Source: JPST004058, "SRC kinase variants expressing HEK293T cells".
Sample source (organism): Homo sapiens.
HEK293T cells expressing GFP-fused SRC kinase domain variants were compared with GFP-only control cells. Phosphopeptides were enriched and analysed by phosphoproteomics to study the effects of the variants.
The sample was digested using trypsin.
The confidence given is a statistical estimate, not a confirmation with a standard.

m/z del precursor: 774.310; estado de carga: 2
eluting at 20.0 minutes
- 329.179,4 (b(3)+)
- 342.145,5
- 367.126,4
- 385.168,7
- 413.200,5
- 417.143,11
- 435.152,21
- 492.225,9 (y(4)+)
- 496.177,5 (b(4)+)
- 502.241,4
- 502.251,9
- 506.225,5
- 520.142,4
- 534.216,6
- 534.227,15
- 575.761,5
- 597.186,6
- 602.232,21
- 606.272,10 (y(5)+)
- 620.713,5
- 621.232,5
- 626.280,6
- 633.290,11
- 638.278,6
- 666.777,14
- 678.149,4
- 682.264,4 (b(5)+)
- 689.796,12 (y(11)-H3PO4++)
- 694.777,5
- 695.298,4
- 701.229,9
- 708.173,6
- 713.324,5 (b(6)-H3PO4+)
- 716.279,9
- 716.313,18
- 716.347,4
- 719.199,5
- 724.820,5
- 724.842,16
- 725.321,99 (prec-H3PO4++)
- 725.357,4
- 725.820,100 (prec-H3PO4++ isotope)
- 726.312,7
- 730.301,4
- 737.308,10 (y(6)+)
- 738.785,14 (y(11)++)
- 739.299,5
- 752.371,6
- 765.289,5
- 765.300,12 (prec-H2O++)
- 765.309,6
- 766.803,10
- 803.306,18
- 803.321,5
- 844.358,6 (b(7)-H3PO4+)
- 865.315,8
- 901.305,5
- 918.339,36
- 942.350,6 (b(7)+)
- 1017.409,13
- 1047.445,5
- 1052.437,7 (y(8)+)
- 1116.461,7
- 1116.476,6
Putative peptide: AKES[Phospho]WEMNSEEK
Conf.: very strong, 99%
Molecular formula: C61H95N16O27PS | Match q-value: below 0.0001 | From protein: Peptidyl-prolyl cis-trans isomerase FKBP4 (FKBP4, Q02790) | Position in protein: 255-266 | Organism: Homo sapiens | Precursor neutral mass: 1546.605 Da